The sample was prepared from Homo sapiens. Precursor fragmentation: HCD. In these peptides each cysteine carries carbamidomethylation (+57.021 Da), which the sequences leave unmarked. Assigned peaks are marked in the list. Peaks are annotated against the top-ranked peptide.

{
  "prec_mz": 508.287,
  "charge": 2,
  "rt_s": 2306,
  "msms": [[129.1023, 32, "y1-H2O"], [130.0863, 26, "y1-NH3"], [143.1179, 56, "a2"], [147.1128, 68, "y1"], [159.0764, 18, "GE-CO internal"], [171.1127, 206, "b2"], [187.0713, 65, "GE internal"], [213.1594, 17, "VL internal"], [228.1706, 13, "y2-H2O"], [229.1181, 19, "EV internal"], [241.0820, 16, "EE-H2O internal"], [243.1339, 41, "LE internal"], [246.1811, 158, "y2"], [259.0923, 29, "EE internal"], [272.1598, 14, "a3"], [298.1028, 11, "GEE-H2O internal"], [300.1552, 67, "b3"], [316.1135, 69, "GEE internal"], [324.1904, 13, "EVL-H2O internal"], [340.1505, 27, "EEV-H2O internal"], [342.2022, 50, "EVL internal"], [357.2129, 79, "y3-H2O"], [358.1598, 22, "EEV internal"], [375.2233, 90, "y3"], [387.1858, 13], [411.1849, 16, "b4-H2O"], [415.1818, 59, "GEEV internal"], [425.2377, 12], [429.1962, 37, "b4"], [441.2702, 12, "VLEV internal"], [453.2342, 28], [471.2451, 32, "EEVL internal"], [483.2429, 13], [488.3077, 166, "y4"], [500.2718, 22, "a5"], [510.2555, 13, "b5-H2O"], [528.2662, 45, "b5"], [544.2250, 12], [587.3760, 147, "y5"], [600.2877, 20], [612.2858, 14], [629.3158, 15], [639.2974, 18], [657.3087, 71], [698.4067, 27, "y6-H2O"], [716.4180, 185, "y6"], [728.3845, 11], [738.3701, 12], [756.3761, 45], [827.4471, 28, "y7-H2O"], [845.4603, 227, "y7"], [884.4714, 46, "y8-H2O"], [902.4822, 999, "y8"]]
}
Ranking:
1. IGEEVLEVK: 99%
Theoretical neutral mass: 1014.5597 Da
Explained intensity: 92%
Organism: Homo sapiens
Precursor neutral mass: 1014.559 Da
Order not shown by the fragments: none